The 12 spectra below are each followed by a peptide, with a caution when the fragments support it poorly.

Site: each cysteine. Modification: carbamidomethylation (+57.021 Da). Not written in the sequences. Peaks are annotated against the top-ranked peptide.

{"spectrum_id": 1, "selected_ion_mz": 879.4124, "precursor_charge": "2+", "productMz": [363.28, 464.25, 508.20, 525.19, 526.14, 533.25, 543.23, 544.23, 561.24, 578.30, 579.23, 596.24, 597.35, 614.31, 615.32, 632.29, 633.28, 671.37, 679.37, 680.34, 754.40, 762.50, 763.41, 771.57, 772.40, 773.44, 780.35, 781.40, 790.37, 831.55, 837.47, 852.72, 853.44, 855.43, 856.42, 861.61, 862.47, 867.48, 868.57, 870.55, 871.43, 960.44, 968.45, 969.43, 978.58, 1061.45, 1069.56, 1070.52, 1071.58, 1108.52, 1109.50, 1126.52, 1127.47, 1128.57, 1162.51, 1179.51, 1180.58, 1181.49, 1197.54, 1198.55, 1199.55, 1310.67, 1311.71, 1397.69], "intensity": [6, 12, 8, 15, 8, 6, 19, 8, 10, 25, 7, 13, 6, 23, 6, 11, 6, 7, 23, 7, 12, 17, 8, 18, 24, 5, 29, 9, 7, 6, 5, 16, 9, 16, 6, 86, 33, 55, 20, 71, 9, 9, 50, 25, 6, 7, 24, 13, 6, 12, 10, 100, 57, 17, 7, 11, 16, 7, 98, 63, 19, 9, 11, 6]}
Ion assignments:
y3 +TSR: 363.28
y4 +T: 464.25
y5 +N: 578.30
y6 +T: 679.37
y7 +T: 780.35
y8 +S: 867.48
y9 +T: 968.45
y10 +T: 1069.56
y11 +G: 1126.52
y12 +A: 1197.54
y13 +I: 1310.67
y14 +S: 1397.69
y16 2+ +GS: 771.57
b6: 561.24
b7 +A: 632.29
b9 +GT: 790.37
b11 +TS: 978.58
b13 +TT: 1180.58
y11-H2O: 1108.52
y12-H2O: 1179.51
b6-H2O: 543.23
b7-H2O: 614.31
b8-H2O: 671.37
b9-H2O: 772.40
b11-H2O: 960.44
b12-H2O: 1061.45
b13-H2O: 1162.51
a6: 533.25
precursor-H2O 2+: 870.55
y5 13C: 579.23
b7 13C: 633.28
y6 13C: 680.34
b9-H2O 13C: 773.44
y7 13C: 781.40
y8 13C: 868.57
y9 13C: 969.43
y10 13C: 1070.52
y11 13C: 1127.47
b13 13C: 1181.49
y12 13C: 1198.55
Best match: SEGSSIAGTTSTTNTTSR (99%)
Mods: none | Formula: C67H116N22O33 | Theoretical neutral mass: 1756.8075 Da | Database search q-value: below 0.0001 | Protein: Nicotinamide riboside kinase 1 (CGI_10020847, K1QMW5)

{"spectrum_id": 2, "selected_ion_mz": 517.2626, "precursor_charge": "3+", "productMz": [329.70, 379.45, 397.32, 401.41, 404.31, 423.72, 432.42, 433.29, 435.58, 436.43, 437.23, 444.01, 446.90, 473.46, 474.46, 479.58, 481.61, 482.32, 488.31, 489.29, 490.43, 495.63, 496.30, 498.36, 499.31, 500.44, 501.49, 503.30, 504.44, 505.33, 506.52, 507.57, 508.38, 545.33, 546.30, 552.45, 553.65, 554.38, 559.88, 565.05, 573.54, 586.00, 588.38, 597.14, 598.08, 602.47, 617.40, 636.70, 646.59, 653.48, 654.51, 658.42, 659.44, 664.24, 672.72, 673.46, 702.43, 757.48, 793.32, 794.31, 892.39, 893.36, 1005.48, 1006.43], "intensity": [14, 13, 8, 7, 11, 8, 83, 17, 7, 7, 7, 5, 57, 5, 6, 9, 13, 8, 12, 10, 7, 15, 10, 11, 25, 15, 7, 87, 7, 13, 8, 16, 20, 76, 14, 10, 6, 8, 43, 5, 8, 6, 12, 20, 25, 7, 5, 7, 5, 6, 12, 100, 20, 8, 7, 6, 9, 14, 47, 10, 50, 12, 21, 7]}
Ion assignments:
y4: 432.42
y5 +I: 545.33
y6 +L: 658.42
y6 2+: 329.70
y7 +V: 757.48
y7 2+: 379.45
y8 2+ +E: 444.01
y10 2+ +GC: 552.45
y12 2+ +LE: 673.46
b6: 664.24
b7 +E: 793.32
b7 2+: 397.32
b8 +V: 892.39
b8 2+: 446.90
b9 +L: 1005.48
b9 2+: 503.30
b10 2+ +I: 559.88
y4 13C: 433.29
y5 13C: 546.30
y6 13C: 659.44
b7 13C: 794.31
b8 13C: 893.36
b9 13C: 1006.43
Best match: FGLEGCEVLIPGMK (99%)
Mods: only the fixed ones | Formula: C69H112N16O20S2 | Theoretical neutral mass: 1548.7680 Da | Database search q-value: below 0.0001

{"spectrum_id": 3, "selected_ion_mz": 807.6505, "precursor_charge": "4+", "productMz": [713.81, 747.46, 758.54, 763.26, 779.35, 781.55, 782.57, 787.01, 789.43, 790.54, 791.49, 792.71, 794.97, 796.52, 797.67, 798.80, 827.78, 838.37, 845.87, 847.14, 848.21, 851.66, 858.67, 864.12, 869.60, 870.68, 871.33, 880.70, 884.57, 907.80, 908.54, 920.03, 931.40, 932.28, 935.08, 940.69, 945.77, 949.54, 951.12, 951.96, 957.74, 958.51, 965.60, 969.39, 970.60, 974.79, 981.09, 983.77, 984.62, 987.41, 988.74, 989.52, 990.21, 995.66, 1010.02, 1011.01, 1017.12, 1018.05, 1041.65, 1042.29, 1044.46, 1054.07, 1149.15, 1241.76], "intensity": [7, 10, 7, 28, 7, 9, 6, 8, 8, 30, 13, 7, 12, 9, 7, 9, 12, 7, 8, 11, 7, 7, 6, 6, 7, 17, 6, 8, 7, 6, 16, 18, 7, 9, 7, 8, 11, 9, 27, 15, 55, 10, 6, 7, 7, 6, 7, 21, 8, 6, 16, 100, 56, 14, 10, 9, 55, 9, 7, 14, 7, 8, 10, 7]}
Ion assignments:
y6: 747.46
y26 3+: 989.52
b18 2+: 1042.29
b20 2+ +TI: 1149.15
b25 3+: 957.74
Best match: VYYSKGPEDEDGDYIVDHTIIAYLLNPK (75%); none of these (25%)

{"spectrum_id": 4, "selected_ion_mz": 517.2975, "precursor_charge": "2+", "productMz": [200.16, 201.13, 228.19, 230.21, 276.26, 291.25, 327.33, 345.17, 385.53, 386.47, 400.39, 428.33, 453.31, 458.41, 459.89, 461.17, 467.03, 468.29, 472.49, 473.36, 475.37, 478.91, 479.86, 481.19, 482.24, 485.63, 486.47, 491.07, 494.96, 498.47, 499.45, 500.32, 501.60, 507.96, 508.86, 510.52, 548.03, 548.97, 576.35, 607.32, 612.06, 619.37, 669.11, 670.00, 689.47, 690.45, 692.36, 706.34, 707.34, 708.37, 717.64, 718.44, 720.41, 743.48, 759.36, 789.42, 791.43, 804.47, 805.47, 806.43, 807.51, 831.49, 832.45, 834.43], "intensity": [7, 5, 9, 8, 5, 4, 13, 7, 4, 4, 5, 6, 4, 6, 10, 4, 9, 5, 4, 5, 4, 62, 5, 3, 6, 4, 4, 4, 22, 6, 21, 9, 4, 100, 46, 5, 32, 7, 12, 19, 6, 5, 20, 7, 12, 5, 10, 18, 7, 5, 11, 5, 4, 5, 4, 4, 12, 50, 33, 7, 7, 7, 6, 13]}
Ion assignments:
y3 +SGK: 291.25
y5 +AI: 475.37
y6 +T: 576.35
y7 +I: 689.47
y8 +D: 804.47
y9 2+ +K: 467.03
b2 +TK: 230.21
b3 +D: 345.17
b7: 743.48
b3-H2O: 327.33
precursor-H2O 2+: 507.96
y7 13C: 690.45
y8 13C: 805.47
Best match: TKDITAISGK (99%)
Mods: none | Formula: C44H80N12O16 | Theoretical neutral mass: 1032.5815 Da | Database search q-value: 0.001

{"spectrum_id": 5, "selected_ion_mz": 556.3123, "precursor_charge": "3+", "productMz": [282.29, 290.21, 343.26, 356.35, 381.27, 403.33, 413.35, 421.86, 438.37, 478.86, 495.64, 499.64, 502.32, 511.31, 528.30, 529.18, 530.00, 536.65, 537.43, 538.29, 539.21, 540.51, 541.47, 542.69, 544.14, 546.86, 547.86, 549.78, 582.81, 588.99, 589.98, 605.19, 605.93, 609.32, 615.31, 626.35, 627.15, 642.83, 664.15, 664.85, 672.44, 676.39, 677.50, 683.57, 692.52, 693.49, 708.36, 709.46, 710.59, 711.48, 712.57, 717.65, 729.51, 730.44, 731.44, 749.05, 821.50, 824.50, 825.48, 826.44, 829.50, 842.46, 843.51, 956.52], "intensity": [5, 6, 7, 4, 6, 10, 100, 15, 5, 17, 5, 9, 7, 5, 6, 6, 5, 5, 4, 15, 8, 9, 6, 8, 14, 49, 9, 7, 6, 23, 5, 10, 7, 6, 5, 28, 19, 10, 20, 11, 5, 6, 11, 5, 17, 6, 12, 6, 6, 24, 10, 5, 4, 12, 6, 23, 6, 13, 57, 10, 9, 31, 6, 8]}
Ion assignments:
y7: 825.48
y7 2+: 413.35
y8 +M: 956.52
y8 2+: 478.86
y11 2+ +QSL: 642.83
y12 2+ +V: 692.52
y13 2+ +I: 749.05
b5: 511.31
b7 +SL: 711.48
b8 +M: 842.46
b8 2+: 421.86
b10 2+ +PF: 544.14
b8-H2O: 824.50
b7 13C: 712.57
y7 13C: 826.44
b8 13C: 843.51
Best match: GIIVQSLMPFYVATK (90%)
Mods: none | Formula: C79H127N17O20S | Theoretical neutral mass: 1665.9164 Da | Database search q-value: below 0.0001 | Protein: Inactive hydroxysteroid dehydrogenase-like protein 1 (CGI_10001310, K1PEM6)

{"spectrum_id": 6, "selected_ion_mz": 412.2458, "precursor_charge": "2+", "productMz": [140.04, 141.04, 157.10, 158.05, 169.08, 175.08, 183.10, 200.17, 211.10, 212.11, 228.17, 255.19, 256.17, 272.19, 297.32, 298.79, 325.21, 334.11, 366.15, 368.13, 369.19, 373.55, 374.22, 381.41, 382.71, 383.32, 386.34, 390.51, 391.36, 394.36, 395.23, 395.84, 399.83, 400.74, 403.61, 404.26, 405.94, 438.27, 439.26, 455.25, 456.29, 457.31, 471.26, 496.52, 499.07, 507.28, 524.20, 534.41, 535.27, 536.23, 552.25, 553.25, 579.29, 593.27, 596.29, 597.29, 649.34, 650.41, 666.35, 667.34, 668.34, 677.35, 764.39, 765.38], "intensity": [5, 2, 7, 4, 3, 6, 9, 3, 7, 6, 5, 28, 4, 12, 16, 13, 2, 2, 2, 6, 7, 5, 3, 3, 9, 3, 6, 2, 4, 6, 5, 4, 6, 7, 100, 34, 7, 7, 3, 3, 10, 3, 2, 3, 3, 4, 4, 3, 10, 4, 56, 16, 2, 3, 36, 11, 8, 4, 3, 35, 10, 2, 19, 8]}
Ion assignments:
y1 +R: 175.08
y2 +P: 272.19
y5 +PLN: 596.29
y5 2+: 298.79
y6 +A: 667.34
b2 +RA: 228.17
b3 +P: 325.21
b4 +L: 438.27
b5 +N: 552.25
b6 +P: 649.34
y1-H2O: 157.10
y2-NH3: 255.19
y3-H2O: 368.13
y3-NH3: 369.19
y5-NH3: 579.29
b2-NH3: 211.10
b5-NH3: 535.27
a2: 200.17
precursor-H2O 2+: 403.61
b5-NH3 13C: 536.23
b5 13C: 553.25
y5 13C: 597.29
y6 13C: 668.34
Best match: RAPLNPR (90%)
Mods: none | Formula: C35H62N14O9 | Theoretical neutral mass: 822.4824 Da | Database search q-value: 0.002

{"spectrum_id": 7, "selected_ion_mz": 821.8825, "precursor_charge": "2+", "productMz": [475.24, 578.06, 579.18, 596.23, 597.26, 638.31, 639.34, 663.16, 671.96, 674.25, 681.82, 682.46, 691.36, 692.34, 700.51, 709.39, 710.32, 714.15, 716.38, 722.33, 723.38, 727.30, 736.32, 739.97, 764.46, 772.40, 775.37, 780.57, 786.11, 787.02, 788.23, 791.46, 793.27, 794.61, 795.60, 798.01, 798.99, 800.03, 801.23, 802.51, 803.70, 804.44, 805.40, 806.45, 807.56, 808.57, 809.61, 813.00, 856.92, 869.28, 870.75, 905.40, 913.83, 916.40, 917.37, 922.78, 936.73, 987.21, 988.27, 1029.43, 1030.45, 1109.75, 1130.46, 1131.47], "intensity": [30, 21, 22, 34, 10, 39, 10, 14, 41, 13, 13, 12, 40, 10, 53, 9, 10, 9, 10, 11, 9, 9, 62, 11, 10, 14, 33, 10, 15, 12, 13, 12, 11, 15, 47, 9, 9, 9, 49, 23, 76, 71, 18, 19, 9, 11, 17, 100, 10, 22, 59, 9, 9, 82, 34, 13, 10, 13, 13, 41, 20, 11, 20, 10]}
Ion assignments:
y4: 475.24
y5 +Y: 638.31
y6 +Y: 801.23
y7 +D: 916.40
y8 +L: 1029.43
y9 +T: 1130.46
y11 2+ +PD: 671.96
y12 2+ +G: 700.51
b7: 727.30
b6-H2O: 596.23
precursor-H2O 2+: 813.00
b6-H2O 13C: 597.26
y5 13C: 639.34
y7 13C: 917.37
y8 13C: 1030.45
y9 13C: 1131.47
Best match: ENGPDTLDYYTQVK (99%)
Mods: none | Formula: C72H107N17O27 | Theoretical neutral mass: 1641.7522 Da | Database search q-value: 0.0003

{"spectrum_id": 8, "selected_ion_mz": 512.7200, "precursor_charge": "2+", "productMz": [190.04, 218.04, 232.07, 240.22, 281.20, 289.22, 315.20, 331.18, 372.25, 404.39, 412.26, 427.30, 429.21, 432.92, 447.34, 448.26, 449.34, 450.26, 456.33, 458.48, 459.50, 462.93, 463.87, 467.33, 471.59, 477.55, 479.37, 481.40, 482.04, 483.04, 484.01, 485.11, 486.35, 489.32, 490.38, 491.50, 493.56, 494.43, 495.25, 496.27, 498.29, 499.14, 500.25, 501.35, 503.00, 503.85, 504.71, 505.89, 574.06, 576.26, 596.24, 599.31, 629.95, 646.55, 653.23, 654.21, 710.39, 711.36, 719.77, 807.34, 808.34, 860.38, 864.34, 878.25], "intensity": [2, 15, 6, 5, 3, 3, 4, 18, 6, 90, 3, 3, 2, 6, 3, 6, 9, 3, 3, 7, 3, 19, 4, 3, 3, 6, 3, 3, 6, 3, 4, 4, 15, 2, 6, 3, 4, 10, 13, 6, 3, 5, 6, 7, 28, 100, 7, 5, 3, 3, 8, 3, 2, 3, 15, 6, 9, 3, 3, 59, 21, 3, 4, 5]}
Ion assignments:
y3 +AAK: 289.22
y4 +C: 449.34
y5 +F: 596.24
y6 +G: 653.23
y7 +G: 710.39
y8 +P: 807.34
y8 2+: 404.39
y9 +G: 864.34
b3 +CGP: 315.20
b4 +G: 372.25
b5 +G: 429.21
b6 +F: 576.26
b9 +CAA: 878.25
b9-H2O: 860.38
a2: 190.04
b2 or y2: 218.04
precursor-H2O 2+: 503.85
y4 13C: 450.26
y6 13C: 654.21
y7 13C: 711.36
y8 13C: 808.34
Best match: CGPGGFCAAK (99%)
Mods: only the fixed ones | Formula: C42H65N13O13S2 | Theoretical neutral mass: 1023.4266 Da | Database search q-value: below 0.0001 | Protein: Profilin (CGI_10009537, K1PRV7)

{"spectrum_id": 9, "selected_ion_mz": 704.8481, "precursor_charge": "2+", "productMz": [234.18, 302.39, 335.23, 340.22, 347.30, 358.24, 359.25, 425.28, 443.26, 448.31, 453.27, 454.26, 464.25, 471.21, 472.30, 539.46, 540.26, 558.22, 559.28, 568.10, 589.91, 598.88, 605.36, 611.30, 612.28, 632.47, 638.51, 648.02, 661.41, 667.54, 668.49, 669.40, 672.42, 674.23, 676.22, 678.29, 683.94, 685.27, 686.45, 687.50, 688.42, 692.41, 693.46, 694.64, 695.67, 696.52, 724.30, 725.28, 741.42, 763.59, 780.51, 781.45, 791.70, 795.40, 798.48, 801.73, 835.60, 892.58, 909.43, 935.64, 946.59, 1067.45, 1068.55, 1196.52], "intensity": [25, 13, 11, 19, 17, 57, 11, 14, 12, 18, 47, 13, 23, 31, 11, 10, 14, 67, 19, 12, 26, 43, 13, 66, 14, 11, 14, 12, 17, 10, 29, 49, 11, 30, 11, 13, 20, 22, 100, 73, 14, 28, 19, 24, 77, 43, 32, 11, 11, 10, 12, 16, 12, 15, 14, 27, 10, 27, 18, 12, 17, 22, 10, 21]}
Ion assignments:
y2 +CR: 335.23
y3 +E: 464.25
y4 +F: 611.30
y5 +I: 724.30
y6 +A: 795.40
y7 +N: 909.43
y9 +GT: 1067.45
y10 +E: 1196.52
y10 2+: 598.88
b7: 685.27
b8 +I: 798.48
b8-NH3: 781.45
precursor-H2O 2+: 695.67
y4 13C: 612.28
y5 13C: 725.28
y9 13C: 1068.55
Best match: LVEGTNAIFECR (99%)
Mods: only the fixed ones | Formula: C60H97N17O20S | Theoretical neutral mass: 1407.6816 Da | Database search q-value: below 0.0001

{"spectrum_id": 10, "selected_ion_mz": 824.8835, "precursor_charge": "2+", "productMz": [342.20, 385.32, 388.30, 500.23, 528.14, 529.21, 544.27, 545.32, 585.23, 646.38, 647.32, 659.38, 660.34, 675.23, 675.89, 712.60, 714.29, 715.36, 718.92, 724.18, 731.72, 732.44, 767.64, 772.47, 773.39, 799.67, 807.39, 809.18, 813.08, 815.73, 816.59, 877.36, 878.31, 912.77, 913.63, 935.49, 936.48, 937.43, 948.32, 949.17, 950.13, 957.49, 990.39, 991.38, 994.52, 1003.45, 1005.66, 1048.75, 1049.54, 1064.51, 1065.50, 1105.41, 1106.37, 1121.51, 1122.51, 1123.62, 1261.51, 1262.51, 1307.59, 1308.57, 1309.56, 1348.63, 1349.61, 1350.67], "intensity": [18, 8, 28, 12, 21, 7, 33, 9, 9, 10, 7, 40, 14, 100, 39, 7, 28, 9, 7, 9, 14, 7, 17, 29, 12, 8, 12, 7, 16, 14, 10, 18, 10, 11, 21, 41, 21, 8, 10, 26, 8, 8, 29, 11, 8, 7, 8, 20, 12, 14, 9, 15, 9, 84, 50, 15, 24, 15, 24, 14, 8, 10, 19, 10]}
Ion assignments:
y4: 388.30
y6 +GV: 544.27
y7 +D: 659.38
y8 +I: 772.47
y9 +Y: 935.49
y10 +E: 1064.51
y11 +G: 1121.51
y12 +W: 1307.59
y13 2+ +E: 718.92
y14 2+ +P: 767.64
b3 +DPE: 342.20
b4 +W: 528.14
b5 +G: 585.23
b6 +E: 714.29
b7 +Y: 877.36
b8 +I: 990.39
b9 +D: 1105.41
b11 +GV: 1261.51
a4: 500.23
precursor-H2O 2+: 815.73
b4 13C: 529.21
y6 13C: 545.32
y7 13C: 660.34
b6 13C: 715.36
y8 13C: 773.39
b7 13C: 878.31
y9 13C: 936.48
b8 13C: 991.38
y10 13C: 1065.50
b9 13C: 1106.37
y11 13C: 1122.51
b11 13C: 1262.51
y12 13C: 1308.57
Best match: DPEWGEYIDGVGGVR (99%)
Mods: none | Formula: C73H105N19O25 | Theoretical neutral mass: 1647.7529 Da | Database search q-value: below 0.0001 | Protein: Short-chain collagen C4 (CGI_10026803, K1QLB3)

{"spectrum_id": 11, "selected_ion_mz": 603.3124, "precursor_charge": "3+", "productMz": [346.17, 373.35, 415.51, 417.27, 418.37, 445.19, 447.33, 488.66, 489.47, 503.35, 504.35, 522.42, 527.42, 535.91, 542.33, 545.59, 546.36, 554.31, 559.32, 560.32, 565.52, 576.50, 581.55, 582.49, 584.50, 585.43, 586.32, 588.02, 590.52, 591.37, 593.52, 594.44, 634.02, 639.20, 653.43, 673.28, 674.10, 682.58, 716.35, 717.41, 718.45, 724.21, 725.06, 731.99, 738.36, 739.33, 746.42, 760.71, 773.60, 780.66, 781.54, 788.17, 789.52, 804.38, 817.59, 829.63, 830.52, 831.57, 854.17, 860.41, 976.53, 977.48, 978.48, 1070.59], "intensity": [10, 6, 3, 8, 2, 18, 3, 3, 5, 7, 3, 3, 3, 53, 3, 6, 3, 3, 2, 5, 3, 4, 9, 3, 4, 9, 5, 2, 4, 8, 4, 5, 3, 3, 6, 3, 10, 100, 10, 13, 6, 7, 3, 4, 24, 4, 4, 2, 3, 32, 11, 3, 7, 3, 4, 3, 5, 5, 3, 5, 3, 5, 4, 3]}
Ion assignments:
y4: 447.33
y5 +L: 560.32
y6 +W: 746.42
y7 +N: 860.41
y9 +PL: 1070.59
y9 2+: 535.91
y10 2+ +V: 585.43
y11 2+ +P: 634.02
y12 2+ +P: 682.58
y13 2+ +V: 731.99
y14 2+ +D: 789.52
b3 +DDD: 346.17
b4 +V: 445.19
b6 +PP: 639.20
y14-H2O 2+: 780.66
b7 or b13 2+: 738.36
Best match: DDDVPPVPLNWLNVSK (99%)
Mods: none | Formula: C82H126N20O26 | Theoretical neutral mass: 1806.9152 Da | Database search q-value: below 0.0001

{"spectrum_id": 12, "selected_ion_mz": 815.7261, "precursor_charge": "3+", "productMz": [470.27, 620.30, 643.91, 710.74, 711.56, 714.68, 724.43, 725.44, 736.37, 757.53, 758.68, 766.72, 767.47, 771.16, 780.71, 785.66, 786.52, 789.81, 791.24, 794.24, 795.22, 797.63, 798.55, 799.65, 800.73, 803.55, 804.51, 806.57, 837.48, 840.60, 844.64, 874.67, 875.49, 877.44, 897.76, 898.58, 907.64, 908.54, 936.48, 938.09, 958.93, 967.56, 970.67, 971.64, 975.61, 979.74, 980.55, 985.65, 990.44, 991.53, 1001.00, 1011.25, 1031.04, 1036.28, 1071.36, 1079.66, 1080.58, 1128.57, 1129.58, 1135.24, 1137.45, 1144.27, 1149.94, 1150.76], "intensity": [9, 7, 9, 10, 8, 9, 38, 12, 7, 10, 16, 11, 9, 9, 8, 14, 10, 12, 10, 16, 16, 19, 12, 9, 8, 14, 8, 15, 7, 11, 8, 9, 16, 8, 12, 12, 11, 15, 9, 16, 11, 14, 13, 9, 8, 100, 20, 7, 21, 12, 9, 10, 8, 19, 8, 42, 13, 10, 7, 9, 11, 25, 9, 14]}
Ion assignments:
y8: 875.49
y9 +D: 990.44
y15 2+: 840.60
y17 2+ +YD: 979.74
y18 2+ +I: 1036.28
y19 2+ +S: 1079.66
y20 2+ +E: 1144.27
b18 2+: 985.65
b21 2+ +SLE: 1149.94
b5-H2O: 470.27
y9 13C: 991.53
Best match: SAESIYDFSVKDIDGNEVSLEK (90%)
Mods: none | Formula: C106H165N25O41 | Theoretical neutral mass: 2444.1595 Da | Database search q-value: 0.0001

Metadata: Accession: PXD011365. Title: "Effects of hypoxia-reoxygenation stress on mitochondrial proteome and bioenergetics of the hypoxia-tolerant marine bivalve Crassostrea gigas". Taxonomy: Magallana gigas. The enzyme used for digestion was trypsin. Fragments were measured at unit resolution, so match them within 0.5 m/z.